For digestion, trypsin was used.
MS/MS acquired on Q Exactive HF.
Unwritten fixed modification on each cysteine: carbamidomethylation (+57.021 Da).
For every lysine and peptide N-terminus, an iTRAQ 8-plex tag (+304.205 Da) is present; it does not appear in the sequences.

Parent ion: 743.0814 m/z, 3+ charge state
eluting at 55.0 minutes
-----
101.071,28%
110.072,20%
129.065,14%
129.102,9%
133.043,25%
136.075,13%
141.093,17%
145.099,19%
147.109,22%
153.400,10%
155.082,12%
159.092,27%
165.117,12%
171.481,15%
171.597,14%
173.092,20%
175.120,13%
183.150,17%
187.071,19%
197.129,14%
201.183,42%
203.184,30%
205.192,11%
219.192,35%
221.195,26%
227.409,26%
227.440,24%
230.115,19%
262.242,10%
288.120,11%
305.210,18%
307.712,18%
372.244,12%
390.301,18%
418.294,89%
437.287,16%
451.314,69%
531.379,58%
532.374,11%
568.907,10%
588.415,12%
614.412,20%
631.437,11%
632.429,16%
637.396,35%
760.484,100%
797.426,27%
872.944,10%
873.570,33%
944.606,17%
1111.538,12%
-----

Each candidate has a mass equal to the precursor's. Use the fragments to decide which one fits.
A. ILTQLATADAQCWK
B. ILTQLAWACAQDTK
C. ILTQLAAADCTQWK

Answer: A
Match counts for b and y ions: 10 for A, 7 for B and 8 for C.

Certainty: near certain
Interpreted peaks:
- Imm-Q, 101.071
- Imm-C(cam), 133.043
- int. AT-H2O, 155.082
- Imm-W, 159.092
- int. AT, 173.092
- int. AD, 187.071
- int. TAD, 288.120
- cleaved tag, 305.210
- a1, 390.301
- b1, 418.294
- y1, 451.314
- b2, 531.379
- b3-H2O, 614.412
- b3, 632.429
- y2, 637.396
- b4, 760.484
- y3, 797.426
- b5, 873.570
- b6, 944.606
- y6, 1111.538